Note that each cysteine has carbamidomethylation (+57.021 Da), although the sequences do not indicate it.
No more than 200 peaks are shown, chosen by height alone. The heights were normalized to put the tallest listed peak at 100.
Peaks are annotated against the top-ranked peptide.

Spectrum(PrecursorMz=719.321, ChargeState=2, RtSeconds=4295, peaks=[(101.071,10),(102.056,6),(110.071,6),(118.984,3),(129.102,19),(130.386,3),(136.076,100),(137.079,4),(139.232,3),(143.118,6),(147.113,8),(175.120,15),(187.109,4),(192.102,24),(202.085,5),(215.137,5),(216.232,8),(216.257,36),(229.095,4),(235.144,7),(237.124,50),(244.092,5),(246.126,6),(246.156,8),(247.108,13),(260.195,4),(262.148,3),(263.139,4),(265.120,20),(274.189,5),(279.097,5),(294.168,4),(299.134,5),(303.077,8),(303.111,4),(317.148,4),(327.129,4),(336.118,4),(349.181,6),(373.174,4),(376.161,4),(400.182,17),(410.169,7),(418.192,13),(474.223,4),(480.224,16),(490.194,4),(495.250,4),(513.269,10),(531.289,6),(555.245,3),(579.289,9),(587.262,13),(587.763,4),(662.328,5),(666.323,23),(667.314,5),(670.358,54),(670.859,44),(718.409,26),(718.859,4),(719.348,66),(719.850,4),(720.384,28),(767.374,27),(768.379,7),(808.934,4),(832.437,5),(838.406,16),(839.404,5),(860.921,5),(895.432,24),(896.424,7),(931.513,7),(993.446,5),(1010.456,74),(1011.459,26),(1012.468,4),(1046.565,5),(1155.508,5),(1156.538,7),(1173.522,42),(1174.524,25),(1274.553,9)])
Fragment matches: 136.076: immonium Y, 1010.456: y10, 237.124: a2, 1173.522: y11, 767.374: y7, 1011.459: y10 M+1, 1174.524: y11 M+1, 895.432: y9, 666.323: y6, 265.120: b2, 400.182: a3, 480.224: y4, 838.406: y8, 175.120: y1, 587.262: y11 2+, 247.108: b2-H2O, 579.289: y5, 1274.553: y12, 410.169: b3-H2O, 768.379: y7 M+1, 349.181: y3, 244.092: int(N(+0.98)GA), 993.446: y10-NH3, 1155.508: y11-H2O, 279.097: int(YN(+0.98)), 839.404: y8 M+1, 137.079: immonium Y M+1, 587.763: y11 2+ M+1, 336.118: int(YN(+0.98)G), 317.148: int(GATS), 187.109: int(SV), 1012.468: y10 M+2, 262.148: y2
Top candidate: YTYN(+0.98)GATSVMSSR (99%)
Modifications: deamidation on N4 | Monoisotopic mass: 1436.6242 Da | Protein match: Claudin-10 (CLDN10, P78369) | Residues: 192-204 | Organism: Homo sapiens | Precursor neutral mass: 1436.627 Da | Residues whose order the peaks leave open: none

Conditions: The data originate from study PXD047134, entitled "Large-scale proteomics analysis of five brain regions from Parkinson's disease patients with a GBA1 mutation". Organism(s): Homo sapiens. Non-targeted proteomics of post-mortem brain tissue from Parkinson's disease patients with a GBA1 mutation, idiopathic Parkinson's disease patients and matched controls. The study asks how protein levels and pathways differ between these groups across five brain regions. Recorded for this sample: material: brain tissue; clinical group: idiopathic Parkinson's disease. Enzymatic digestion was performed using trypsin. Instrument and fragmentation method: Q Exactive HF, HCD.